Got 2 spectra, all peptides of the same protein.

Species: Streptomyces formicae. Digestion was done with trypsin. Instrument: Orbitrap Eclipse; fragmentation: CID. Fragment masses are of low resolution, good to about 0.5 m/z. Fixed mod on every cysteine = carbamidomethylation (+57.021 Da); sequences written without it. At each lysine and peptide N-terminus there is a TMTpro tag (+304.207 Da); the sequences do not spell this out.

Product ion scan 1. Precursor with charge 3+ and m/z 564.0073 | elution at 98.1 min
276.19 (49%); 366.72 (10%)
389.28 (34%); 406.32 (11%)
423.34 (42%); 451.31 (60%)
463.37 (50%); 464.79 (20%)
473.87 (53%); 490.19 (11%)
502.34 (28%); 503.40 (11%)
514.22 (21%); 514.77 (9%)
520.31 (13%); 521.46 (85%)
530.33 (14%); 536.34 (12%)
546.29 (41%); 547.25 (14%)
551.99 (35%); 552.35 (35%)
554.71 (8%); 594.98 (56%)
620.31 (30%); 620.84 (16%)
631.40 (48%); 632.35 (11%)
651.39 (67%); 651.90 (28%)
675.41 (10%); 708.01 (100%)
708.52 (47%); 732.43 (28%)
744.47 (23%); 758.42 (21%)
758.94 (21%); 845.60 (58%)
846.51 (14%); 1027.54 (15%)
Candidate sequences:
- EQLGITLELLTR, 0.99
Annotation: 276.19 is y2 | 389.28 is y3 | 502.34 is y4 | 631.40 is y5 | 744.47 is y6 | 423.34 is y7^2 | 675.41 is b3 | 732.43 is b4 | 366.72 is b4^2 | 473.87 is b6^2 | 530.33 is b7^2 | 594.98 is b8^2 | 651.39 is b9^2 | 708.01 is b10^2 | 758.42 is b11^2 | 464.79 is b6-H2O^2 | 521.46 is b7-H2O^2 | 406.32 is a1 | 845.60 is y7 or b5 | 503.40 is y4 13C | 632.35 is y5 13C

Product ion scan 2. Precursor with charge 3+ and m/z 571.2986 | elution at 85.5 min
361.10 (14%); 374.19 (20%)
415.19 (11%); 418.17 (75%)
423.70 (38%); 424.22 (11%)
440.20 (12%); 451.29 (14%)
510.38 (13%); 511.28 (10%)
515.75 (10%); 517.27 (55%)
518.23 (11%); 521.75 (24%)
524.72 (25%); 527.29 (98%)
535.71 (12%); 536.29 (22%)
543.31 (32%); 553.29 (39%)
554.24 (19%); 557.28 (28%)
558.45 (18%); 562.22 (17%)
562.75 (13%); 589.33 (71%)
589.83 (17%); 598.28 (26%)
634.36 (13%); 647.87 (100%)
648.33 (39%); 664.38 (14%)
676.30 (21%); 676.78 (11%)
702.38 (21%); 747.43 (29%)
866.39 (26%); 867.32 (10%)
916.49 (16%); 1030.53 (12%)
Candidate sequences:
- AEELVDSFVGEGR, 0.99
Annotation: 361.10 is y3 | 418.17 is y4 | 517.27 is y5 | 664.38 is y6 | 866.39 is y8 | 634.36 is b3 | 747.43 is b4 | 423.70 is b5^2 | 524.72 is b7^2 | 598.28 is b8^2 | 647.87 is b9^2 | 676.30 is b10^2 | 1030.53 is b7-H2O | 515.75 is b7-H2O^2 | 589.33 is b8-H2O^2 | 518.23 is y5 13C | 867.32 is y8 13C

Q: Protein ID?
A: Putative cytochrome P450 hydroxylase (KY5_6401, A0A291QI70).

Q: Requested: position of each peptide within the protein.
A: AEELVDSFVGEGR (121-133), EQLGITLELLTR (366-377).

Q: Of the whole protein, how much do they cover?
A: 25 of its 409 residues (6%).